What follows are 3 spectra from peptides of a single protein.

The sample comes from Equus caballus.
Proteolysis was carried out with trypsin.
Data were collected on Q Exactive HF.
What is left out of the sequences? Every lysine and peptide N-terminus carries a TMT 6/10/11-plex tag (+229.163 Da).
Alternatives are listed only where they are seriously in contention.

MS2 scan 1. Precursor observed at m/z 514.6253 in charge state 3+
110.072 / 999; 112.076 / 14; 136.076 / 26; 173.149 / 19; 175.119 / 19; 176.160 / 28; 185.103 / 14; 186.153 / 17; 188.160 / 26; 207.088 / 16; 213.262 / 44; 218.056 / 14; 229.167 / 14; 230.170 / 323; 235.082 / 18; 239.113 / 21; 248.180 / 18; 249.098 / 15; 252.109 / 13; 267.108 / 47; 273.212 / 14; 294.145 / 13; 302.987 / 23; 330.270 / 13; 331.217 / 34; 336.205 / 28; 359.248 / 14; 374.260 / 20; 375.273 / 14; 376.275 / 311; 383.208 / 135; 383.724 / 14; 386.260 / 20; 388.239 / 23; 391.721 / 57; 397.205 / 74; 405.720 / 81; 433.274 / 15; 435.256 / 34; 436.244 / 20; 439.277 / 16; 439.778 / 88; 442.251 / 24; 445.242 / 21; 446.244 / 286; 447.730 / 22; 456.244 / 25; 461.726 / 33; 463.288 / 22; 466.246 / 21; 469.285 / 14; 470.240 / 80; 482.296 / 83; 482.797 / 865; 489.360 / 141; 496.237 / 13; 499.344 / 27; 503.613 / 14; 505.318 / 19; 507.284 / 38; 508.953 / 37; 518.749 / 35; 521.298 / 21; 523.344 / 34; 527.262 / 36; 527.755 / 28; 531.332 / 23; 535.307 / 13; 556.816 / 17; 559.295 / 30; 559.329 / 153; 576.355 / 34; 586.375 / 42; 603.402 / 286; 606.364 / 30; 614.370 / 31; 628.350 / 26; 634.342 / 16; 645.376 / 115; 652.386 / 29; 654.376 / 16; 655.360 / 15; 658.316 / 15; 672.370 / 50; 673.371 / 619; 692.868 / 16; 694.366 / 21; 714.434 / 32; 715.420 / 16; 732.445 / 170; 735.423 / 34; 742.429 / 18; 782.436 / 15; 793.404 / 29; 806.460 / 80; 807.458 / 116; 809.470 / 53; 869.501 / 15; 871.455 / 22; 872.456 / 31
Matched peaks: 376.28 [y1], 489.36 [y2], 603.40 [y3], 732.45 [y4], 869.50 [y5], 435.26 [y5(2+)], 331.22 [b1], 446.24 [b2], 559.33 [b3], 673.37 [b4], 405.72 [b5(2+)], 470.24 [b6(2+)], 527.26 [b7(2+)], 359.25 [y1-NH3], 586.38 [y3-NH3], 714.43 [y4-H2O], 715.42 [y4-NH3], 655.36 [b4-H2O], 793.40 [b5-NH3], 397.21 [b5-NH3(2+)], 461.73 [b6-NH3(2+)], 518.75 [b7-NH3(2+)], 531.33 [a3], 645.38 [a4], 508.95 [precursor-NH3(3+)], 239.11 [int(HE-CO)], 249.10 [int(HE-H2O)], 252.11 [int(NH)], 267.11 [int(HE)], 110.07 [imm. H], 230.17 [cleaved tag]
Possible identities:
* TDLNHENLK (prob. 99%)

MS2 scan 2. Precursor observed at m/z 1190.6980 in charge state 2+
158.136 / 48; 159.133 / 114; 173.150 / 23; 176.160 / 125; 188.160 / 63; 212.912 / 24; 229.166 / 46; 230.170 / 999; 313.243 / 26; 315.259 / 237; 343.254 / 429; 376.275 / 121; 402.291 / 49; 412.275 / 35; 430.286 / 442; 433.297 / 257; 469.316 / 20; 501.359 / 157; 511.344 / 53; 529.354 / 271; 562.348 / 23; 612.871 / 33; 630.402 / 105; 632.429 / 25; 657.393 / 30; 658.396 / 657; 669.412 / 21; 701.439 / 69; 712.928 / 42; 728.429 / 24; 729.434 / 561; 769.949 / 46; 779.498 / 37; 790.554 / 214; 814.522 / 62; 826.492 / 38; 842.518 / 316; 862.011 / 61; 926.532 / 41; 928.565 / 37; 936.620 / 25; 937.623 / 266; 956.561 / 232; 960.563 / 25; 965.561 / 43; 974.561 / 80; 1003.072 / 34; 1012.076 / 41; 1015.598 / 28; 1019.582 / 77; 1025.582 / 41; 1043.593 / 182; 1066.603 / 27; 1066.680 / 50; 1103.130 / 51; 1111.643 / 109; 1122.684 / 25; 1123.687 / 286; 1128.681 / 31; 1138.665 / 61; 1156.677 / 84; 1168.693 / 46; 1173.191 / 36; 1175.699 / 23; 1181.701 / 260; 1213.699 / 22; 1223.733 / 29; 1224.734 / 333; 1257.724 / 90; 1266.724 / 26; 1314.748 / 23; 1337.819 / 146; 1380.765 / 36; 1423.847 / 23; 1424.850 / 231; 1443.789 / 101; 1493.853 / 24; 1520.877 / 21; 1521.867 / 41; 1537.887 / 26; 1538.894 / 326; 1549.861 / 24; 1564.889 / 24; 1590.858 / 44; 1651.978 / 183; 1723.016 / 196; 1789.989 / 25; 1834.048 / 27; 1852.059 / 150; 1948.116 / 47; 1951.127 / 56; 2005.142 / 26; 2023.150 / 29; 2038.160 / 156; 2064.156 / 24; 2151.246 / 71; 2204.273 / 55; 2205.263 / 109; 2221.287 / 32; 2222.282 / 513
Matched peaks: 376.28 [y1], 433.30 [y2], 790.55 [y3], 937.62 [y4], 1123.69 [y6], 1224.73 [y7], 1337.82 [y8], 669.41 [y8(2+)], 1424.85 [y9], 712.93 [y9(2+)], 1538.89 [y10], 769.95 [y10(2+)], 1651.98 [y11], 826.49 [y11(2+)], 1723.02 [y12], 862.01 [y12(2+)], 1852.06 [y13], 926.53 [y13(2+)], 1951.13 [y14], 2038.16 [y15], 1019.58 [y15(2+)], 343.25 [b1], 430.29 [b2], 529.35 [b3], 658.40 [b4], 729.43 [b5], 842.52 [b6], 956.56 [b7], 1043.59 [b8], 1156.68 [b9], 1257.72 [b10], 1314.75 [b11], 1443.79 [b12], 1590.86 [b13], 1948.12 [b14], 974.56 [b14(2+)], 2005.14 [b15], 1003.07 [b15(2+)], 1520.88 [y10-H2O], 1521.87 [y10-NH3], 1834.05 [y13-H2O], 412.28 [b2-H2O], 511.34 [b3-H2O], 1025.58 [b8-H2O], 1138.67 [b9-H2O], 965.56 [b14-H2O(2+)], 315.26 [a1], 402.29 [a2], 501.36 [a3], 630.40 [a4], 701.44 [a5], 814.52 [a6], 928.57 [a7], 1015.60 [a8], 1128.68 [a9], 1181.70 [precursor-H2O(2+)], 230.17 [cleaved tag]
Possible identities:
* LSVEALNSLTGEFKGK (prob. 99%)

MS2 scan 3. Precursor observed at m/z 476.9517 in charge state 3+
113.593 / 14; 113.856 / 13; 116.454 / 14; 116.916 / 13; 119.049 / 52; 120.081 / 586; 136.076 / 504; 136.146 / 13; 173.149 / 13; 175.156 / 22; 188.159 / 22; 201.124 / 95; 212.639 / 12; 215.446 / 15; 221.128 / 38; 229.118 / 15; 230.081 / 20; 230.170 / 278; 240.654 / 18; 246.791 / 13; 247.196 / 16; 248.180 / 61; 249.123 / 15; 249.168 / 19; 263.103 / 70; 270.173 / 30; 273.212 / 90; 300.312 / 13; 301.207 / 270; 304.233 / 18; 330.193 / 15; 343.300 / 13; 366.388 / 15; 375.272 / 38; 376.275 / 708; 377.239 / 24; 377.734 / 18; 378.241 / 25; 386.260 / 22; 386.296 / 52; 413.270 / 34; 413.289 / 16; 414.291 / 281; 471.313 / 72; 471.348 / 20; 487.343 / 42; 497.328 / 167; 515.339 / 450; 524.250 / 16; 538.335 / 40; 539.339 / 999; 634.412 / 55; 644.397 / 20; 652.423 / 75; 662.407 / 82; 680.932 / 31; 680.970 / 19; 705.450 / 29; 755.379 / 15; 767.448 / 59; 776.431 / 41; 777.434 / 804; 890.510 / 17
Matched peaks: 376.28 [y1], 539.34 [y2], 270.17 [y2(2+)], 652.42 [y3], 767.45 [y4], 301.21 [b1], 414.29 [b2], 515.34 [b3], 662.41 [b4], 777.43 [b5], 890.51 [b6], 634.41 [y3-H2O], 497.33 [b3-H2O], 644.40 [b4-H2O], 273.21 [a1], 386.30 [a2], 487.34 [a3], 201.12 [int(DI-CO)], 221.13 [int(TF-CO)], 229.12 [int(DI)], 249.12 [int(TF)], 263.10 [int(FD)], 120.08 [imm. F], 136.08 [imm. Y], 230.17 [cleaved tag]
Possible identities:
* ALTFDIYK (prob. 99%)

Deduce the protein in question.
Creatine kinase M-type (CKM, F7BR99).

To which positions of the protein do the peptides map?
ALTFDIYK (33-40), TDLNHENLK (108-116), LSVEALNSLTGEFKGK (157-172).

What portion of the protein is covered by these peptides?
33 of 381 residues covered (9%).